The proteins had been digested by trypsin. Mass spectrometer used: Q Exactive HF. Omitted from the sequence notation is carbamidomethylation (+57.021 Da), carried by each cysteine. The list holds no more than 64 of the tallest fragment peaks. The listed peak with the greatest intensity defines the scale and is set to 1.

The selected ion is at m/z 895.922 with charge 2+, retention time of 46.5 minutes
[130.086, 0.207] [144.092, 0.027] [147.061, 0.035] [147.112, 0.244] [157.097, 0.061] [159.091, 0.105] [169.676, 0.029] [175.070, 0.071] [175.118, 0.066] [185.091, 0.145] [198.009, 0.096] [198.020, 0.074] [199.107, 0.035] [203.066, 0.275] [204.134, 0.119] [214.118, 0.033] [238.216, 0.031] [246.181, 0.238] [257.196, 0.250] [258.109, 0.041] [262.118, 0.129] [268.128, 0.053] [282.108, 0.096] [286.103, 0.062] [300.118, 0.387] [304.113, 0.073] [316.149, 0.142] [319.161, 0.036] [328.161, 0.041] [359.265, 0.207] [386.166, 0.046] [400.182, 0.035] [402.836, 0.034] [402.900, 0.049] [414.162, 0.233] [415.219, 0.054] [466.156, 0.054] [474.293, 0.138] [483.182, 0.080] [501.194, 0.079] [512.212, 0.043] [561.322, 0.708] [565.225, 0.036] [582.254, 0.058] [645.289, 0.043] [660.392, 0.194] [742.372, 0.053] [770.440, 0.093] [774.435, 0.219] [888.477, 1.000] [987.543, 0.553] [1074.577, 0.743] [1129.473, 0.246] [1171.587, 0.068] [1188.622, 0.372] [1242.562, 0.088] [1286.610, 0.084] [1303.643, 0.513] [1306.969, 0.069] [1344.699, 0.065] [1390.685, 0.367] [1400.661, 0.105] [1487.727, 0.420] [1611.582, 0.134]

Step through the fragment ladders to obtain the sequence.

At charge 2+, a precursor m/z of 895.922 gives a neutral mass of 1789.829 Da.

y series, read from the C-terminus, beginning at water plus a proton (19.018):
y1 147.112: +128.094 = K
y2 246.181: +99.069 = V
y3 359.265: +113.084 = L/I
y4 474.293: +115.028 = D
y5 561.322: +87.029 = S
y6 660.392: +99.070 = V
y7 774.435: +114.043 = N
y8 888.477: +114.042 = N
y9 987.543: +99.066 = V
y10 1074.577: +87.034 = S
y11 1188.622: +114.045 = N
y12 1303.643: +115.021 = D
y13 1390.685: +87.042 = S
y14 1487.727: +97.042 = P
From the final y ion to the full peptide (MH+): 303.11 = residues left unassigned

We read the b series from the N-terminus, starting from a proton (1.007):
b2 203.066: +202.059 = a gap, perhaps A + M, or D + S
b3 304.113: +101.047 = T

Combined: [202.059]TPSDNSVNNVSDLVK. These steps give only the mass of each gap. L is written for L/I.

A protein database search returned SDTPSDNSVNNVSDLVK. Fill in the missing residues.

- SD: calculated 202.059, observed 202.059
The peptide's calculated mass is 1789.833 Da.

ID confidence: almost certain
Explained peaks:
| m/z | ion |
|---|---|
| 147.112 | y1 |
| 246.181 | y2 |
| 359.265 | y3 |
| 474.293 | y4 |
| 561.322 | y5 |
| 660.392 | y6 |
| 774.435 | y7 |
| 888.477 | y8 |
| 987.543 | y9 |
| 1074.577 | y10 |
| 1188.622 | y11 |
| 1303.643 | y12 |
| 1390.685 | y13 |
| 1487.727 | y14 |
| 203.066 | b2 |
| 304.113 | b3 |
| 130.086 | y1-NH3 |
| 1171.587 | y11-NH3 |
| 1286.610 | y12-NH3 |
| 286.103 | b3-H2O |
| 175.070 | a2 |
| 157.097 | PS-CO internal |
| 185.091 | PS internal |
| 199.107 | TP internal |
| 214.118 | VN internal |
| 282.108 | PSD-H2O internal |
| 300.118 | PSD internal |
| 316.149 | SDL internal |
| 328.161 | VNN internal |
| 414.162 | PSDN internal |
| 415.219 | VSDL internal |
| 501.194 | PSDNS internal |